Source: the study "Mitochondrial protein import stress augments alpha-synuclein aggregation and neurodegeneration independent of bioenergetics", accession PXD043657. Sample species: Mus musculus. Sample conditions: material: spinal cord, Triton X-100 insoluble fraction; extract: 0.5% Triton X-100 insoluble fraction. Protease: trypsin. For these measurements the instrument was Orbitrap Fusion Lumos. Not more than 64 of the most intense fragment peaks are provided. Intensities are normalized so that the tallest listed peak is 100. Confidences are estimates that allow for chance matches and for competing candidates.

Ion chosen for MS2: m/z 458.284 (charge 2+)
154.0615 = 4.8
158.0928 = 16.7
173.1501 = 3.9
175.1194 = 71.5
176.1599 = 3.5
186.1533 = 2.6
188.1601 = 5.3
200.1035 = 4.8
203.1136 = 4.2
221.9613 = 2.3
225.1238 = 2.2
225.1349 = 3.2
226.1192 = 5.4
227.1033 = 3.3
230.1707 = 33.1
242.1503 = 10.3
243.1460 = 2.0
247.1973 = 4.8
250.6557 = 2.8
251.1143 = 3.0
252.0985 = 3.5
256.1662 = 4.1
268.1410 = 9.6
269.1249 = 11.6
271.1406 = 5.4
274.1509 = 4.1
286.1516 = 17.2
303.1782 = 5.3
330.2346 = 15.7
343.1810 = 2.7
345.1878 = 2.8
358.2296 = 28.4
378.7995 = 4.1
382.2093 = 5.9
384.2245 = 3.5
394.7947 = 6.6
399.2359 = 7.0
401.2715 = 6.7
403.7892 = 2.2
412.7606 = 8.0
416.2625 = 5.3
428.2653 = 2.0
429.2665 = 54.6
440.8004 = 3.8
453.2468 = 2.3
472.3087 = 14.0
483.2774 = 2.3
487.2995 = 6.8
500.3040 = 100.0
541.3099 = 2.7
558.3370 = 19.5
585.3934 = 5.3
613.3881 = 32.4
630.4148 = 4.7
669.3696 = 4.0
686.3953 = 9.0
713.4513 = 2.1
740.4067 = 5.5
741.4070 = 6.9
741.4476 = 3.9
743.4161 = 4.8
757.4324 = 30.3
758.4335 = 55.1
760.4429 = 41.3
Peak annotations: [(175.1194, "y(1)+"), (416.2625, "y(4)+"), (487.2995, "y(5)+"), (558.3370, "y(6)+"), (358.2296, "b(1)+"), (429.2665, "b(2)+"), (500.3040, "b(3)+"), (741.4476, "b(6)+"), (158.0928, "y(1)-NH3+"), (399.2359, "y(4)-NH3+"), (541.3099, "y(6)-NH3+"), (483.2774, "b(3)-NH3+"), (330.2346, "a(1)+"), (401.2715, "a(2)+"), (472.3087, "a(3)+"), (713.4513, "a(6)+"), (242.1503, "internal-AAV"), (230.1707, "tag ion")]
Rank 1: (+229.16)-QAAVAAR (prob. 30%)
Measured neutral mass: 914.553 Da